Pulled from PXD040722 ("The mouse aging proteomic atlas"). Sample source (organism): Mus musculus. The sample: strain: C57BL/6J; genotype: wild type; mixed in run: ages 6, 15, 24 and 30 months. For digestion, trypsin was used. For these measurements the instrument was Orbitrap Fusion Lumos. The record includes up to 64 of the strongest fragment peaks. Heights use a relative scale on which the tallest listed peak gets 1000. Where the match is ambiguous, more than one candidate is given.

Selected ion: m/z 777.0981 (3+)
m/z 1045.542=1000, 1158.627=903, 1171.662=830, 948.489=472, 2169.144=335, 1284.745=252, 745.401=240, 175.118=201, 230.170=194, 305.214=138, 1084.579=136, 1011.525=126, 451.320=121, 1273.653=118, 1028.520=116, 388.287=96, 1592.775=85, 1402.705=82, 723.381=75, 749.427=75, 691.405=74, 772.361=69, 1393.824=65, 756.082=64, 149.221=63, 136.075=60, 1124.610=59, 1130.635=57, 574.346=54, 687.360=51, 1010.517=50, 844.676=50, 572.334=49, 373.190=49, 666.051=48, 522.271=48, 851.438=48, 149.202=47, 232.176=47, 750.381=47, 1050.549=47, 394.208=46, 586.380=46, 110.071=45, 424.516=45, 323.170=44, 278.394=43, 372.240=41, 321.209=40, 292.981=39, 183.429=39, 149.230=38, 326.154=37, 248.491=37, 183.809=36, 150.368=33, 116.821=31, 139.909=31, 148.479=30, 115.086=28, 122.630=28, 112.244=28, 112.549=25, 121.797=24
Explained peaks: 1045.542 = y9; 1158.627 = y10; 1171.662 = b4; 948.489 = y8; 1284.745 = b5; 175.118 = y1; 305.214 = whole tag; 1273.653 = y11; 1028.520 = y9-17; 1592.775 = y13; 1402.705 = y12; 723.381 = y6; 691.405 = b6^2; 136.075 = immonium Y; 522.271 = internal PPQAQ; 851.438 = y7; 394.208 = internal PPQA; 323.170 = internal PPQ
Proposed sequence: (tmtpro)-K(tmtpro)W(kyn)EDLPPQAQSYVR (confidence 0.90)
Calculated monoisotopic mass: 2328.2723 Da; Intensity explained: 61%; Protein: Adenylosuccinate synthetase isozyme 1 (Adss1, P28650); Precursor neutral mass: 2328.272 Da; Order not shown by the fragments: A9-V13